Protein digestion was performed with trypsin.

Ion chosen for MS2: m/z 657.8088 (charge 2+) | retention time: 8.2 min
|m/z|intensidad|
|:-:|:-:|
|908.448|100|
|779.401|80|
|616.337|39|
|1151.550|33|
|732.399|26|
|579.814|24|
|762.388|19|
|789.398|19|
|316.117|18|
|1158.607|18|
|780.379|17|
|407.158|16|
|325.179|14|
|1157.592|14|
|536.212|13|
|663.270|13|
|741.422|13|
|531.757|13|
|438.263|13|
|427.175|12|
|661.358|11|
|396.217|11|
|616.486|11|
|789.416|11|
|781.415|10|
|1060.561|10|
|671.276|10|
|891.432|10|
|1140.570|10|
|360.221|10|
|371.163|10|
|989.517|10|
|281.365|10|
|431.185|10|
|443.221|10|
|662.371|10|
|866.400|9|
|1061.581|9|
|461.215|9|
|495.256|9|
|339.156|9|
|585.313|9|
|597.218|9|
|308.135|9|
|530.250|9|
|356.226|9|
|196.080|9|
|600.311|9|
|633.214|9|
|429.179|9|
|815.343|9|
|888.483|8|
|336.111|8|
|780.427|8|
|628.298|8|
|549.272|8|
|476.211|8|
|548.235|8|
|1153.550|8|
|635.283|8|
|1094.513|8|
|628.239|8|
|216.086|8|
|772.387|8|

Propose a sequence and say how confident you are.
{"YGWEYNQQVK": "99%"}

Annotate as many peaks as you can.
[(356.226, "y3-H2O"), (371.163, "internal NQQ"), (536.212, "b4"), (616.337, "y5"), (762.388, "y6-NH3"), (779.401, "y6"), (891.432, "y7-NH3"), (908.448, "y7"), (1094.513, "y8"), (1151.550, "y9")]

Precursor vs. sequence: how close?
Theoretical m/z 657.8093; mass error -0.8 ppm.